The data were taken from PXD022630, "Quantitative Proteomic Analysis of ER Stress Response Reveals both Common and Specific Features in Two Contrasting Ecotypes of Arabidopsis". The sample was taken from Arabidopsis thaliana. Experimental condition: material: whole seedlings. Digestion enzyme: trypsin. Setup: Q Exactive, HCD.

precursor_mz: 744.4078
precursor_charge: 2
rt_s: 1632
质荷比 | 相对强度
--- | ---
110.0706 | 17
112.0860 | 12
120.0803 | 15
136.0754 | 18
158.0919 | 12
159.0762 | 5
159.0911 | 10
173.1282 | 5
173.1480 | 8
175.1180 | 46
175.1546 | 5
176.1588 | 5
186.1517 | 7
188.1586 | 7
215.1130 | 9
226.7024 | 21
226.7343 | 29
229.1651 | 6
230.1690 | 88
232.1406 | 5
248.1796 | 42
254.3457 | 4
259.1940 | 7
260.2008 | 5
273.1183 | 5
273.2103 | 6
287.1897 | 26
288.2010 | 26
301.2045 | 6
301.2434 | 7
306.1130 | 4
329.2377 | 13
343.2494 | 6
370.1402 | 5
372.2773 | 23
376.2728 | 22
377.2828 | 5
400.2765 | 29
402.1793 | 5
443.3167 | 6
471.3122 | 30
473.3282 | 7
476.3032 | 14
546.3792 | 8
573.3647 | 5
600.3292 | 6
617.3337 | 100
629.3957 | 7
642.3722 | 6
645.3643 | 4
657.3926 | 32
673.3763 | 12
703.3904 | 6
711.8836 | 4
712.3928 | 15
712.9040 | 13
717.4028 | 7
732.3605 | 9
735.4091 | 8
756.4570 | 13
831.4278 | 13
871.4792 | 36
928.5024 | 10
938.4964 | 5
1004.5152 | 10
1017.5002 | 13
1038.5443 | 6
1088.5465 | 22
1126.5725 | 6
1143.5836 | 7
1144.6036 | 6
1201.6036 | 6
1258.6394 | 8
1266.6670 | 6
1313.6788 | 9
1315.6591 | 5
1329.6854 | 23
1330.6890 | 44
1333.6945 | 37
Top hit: [+229.1629]-GIAWVN[+0.9840]GQSIGR (prob. 99%)
Chemical formula: C63[13C]4H107N18[15N]O19
Calculated monoisotopic mass: 1486.8095 Da
Explained intensity: 53%
Backbone bonds with an ion: 10 of 11
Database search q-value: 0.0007
Precursor neutral mass: 1486.801 Da
Residues the ladder does not order: Q8-S9
Interpreted peaks: 112.0860 Imm-R-NH3, 158.0919 y1-NH3, 159.0911 Imm-W, 175.1180 y1, 215.1130 y2-NH3, 230.1690 tag ion, 232.1406 y2, 259.1940 a1, 273.1183 internal-GQS, 287.1897 b1, 372.2773 a2, 400.2765 b2, 443.3167 a3, 471.3122 b3, 617.3337 y6, 629.3957 a4, 657.3926 b4, 732.3605 y7, 735.4091 precursor-H2O++, 756.4570 b5, 831.4278 y8, 871.4792 b6, 928.5024 b7, 1017.5002 y9, 1038.5443 b8-H2O, 1088.5465 y10, 1126.5725 b9-NH3, 1143.5836 b9, 1144.6036 b9 M+1, 1201.6036 y11, 1313.6788 b11